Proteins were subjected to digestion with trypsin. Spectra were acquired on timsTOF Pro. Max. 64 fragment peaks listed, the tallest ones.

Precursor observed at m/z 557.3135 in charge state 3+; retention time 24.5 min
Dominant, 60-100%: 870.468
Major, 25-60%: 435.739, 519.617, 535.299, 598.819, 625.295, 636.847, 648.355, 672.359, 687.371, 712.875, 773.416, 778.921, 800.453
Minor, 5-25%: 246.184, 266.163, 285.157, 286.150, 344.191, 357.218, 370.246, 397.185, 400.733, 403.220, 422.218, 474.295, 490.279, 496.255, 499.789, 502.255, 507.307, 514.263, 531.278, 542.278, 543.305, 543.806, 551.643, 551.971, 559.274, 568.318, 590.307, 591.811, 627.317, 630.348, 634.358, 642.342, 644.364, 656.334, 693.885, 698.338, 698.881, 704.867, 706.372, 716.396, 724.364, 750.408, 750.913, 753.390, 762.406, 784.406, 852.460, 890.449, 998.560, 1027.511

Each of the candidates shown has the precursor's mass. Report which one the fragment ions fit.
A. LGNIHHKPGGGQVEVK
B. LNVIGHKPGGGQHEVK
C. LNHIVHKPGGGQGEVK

LGNIHHKPGGGQVEVK, listed as A. Tally of matched b and y ions: 21 for A, 7 for B and 5 for C.

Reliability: very strong
Annotation:
246.184 y2
266.163 internal-HK
285.157 b3
357.218 y3-H2O
397.185 internal-PGGGQ
400.733 b7(2+)
403.220 internal-HHK
422.218 internal-GNIH
435.739 y9(2+)
474.295 y4
496.255 internal-PGGGQV
499.789 y10(2+)
502.255 internal-NIHH
507.307 a5
519.617 y15(3+)
535.299 b5
551.643 parent-NH3(3+)
568.318 y11(2+)
590.307 b12-NH3(2+)
598.819 b12(2+)
636.847 y12(2+)
642.342 y6-NH3
644.364 a6
648.355 b13(2+)
672.359 b6
712.875 b14(2+)
716.396 y7
750.408 y14(2+)
750.913 y14(2+) iso1
762.406 b15(2+)
773.416 y8
778.921 y15(2+)
800.453 b7
852.460 y9-H2O
870.468 y9
998.560 y10